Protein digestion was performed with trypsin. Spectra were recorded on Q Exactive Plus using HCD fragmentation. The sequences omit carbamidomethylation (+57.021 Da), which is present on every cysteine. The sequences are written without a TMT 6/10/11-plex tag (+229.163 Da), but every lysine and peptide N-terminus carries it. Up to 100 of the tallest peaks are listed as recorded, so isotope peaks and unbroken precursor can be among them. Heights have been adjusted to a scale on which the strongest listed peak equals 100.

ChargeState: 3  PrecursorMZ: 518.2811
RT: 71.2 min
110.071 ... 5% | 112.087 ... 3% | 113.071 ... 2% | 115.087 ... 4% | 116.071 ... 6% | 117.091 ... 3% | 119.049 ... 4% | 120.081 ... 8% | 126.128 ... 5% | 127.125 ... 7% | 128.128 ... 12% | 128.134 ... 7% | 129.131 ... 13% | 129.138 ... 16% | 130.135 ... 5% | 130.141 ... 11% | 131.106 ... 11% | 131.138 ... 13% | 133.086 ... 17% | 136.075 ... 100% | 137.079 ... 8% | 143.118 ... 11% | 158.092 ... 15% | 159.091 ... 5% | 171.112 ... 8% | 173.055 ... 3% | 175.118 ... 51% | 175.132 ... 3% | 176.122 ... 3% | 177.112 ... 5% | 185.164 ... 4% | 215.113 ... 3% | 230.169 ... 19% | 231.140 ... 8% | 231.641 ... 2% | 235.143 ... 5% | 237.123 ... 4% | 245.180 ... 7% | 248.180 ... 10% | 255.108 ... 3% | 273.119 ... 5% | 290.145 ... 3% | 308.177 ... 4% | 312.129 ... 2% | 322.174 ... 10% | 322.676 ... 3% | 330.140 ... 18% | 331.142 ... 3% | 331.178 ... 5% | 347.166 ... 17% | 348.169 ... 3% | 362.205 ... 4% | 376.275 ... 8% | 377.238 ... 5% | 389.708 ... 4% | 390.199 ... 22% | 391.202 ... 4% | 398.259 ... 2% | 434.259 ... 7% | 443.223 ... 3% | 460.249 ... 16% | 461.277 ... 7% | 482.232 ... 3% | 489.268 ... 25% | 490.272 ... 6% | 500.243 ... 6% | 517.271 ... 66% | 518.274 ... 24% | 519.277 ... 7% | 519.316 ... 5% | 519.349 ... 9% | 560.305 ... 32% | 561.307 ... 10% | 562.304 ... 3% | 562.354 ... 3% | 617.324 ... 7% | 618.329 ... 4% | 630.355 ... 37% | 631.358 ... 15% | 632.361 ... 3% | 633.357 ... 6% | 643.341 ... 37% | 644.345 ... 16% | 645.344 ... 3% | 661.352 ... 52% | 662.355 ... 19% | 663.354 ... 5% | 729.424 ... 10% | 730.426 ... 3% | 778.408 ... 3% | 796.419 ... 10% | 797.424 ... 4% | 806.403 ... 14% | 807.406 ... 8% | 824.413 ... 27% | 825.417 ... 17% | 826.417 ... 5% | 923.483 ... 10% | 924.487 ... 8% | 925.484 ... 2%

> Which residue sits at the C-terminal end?
R (arginine).

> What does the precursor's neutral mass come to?
A neutral mass of 1551.821 Da follows from (m/z − 1.00728) × 3.

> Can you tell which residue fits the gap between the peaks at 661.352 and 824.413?
That is a gap of 163.061, so it matches tyrosine (Y) (residue mass 163.063).

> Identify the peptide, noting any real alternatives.
- CVATYVLGIGDR (secure)

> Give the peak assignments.
- 112.087: imm R-NH3
- 126.128: reporter ion
- 127.125: reporter ion
- 128.128: reporter ion
- 128.134: reporter ion
- 129.131: reporter ion
- 129.138: reporter ion
- 130.135: reporter ion
- 130.141: reporter ion
- 131.138: reporter ion
- 136.075: imm Y
- 137.079: imm Y isotope
- 143.118: internal VA-CO
- 158.092: y1-NH3
- 171.112: internal VA
- 173.055: internal GD
- 175.118: y1
- 176.122: y1 isotope
- 230.169: tag ion
- 273.119: y2-NH3
- 290.145: y2
- 330.140: y3-NH3
- 331.142: y3-NH3 isotope
- 347.166: y3
- 348.169: y3 isotope
- 362.205: a1
- 390.199: b1
- 391.202: b1 isotope
- 443.223: y4-NH3
- 460.249: y4
- 461.277: a2
- 489.268: b2
- 490.272: b2 isotope
- 500.243: y5-NH3
- 560.305: b3
- 561.307: b3 isotope
- 630.355: y6
- 631.358: y6 isotope
- 632.361: y6 2nd isotope
- 633.357: a4
- 643.341: b4-H2O
- 644.345: b4-H2O isotope
- 645.344: b4-H2O 2nd isotope
- 661.352: b4
- 662.355: b4 isotope
- 663.354: b4 2nd isotope
- 729.424: y7
- 730.426: y7 isotope
- 796.419: a5
- 797.424: a5 isotope
- 806.403: b5-H2O
- 807.406: b5-H2O isotope
- 824.413: b5
- 825.417: b5 isotope
- 826.417: b5 2nd isotope
- 923.483: b6
- 924.487: b6 isotope
- 925.484: b6 2nd isotope